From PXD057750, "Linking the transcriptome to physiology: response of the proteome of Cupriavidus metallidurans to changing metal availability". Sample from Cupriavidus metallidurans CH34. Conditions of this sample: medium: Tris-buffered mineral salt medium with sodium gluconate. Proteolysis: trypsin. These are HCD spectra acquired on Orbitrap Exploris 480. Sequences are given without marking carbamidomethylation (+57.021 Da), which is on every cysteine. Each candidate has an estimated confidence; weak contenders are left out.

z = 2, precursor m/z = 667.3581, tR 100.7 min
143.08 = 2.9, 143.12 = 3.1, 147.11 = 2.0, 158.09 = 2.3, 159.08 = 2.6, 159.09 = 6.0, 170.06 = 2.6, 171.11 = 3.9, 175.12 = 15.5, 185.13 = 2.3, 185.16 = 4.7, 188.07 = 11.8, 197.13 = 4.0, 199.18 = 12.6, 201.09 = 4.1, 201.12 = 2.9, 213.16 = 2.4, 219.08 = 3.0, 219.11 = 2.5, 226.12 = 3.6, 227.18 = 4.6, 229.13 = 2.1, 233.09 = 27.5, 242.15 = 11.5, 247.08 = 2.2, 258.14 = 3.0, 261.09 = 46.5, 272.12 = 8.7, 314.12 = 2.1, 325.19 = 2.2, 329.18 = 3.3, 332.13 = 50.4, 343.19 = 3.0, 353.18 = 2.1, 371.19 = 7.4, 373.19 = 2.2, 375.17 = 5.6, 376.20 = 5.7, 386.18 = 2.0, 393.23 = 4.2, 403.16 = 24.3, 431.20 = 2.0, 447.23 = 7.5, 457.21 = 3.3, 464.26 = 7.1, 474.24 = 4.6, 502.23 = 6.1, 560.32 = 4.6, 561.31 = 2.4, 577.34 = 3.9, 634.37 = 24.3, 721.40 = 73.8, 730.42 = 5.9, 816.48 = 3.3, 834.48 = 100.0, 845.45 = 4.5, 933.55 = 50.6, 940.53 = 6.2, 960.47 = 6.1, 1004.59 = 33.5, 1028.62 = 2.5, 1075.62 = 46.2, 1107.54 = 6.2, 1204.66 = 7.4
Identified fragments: y1-17 = 158.09, y1 = 175.12, a2 = 199.18, b2 = 227.18, y3 = 376.20, y4 = 447.23, y5 = 560.32, y7 = 730.42, y8 = 845.45, b9-18 = 940.53, y9 = 960.47, y10 = 1107.54
Best match: LLFDDGIIANSR [very likely]
Calculated monoisotopic mass: 1332.7038 Da
Explained intensity: 11%
Backbone bonds with an ion: 8 of 11
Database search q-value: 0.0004
Source protein: Heavy metal cation tricomponent efflux membrane fusion protein NimB (CzcB-like) (nimB, Q1LBD5)
Position in protein: 136-147
Organism: Cupriavidus metallidurans
Order not fixed by the main ion series: G6-I7, N10-S11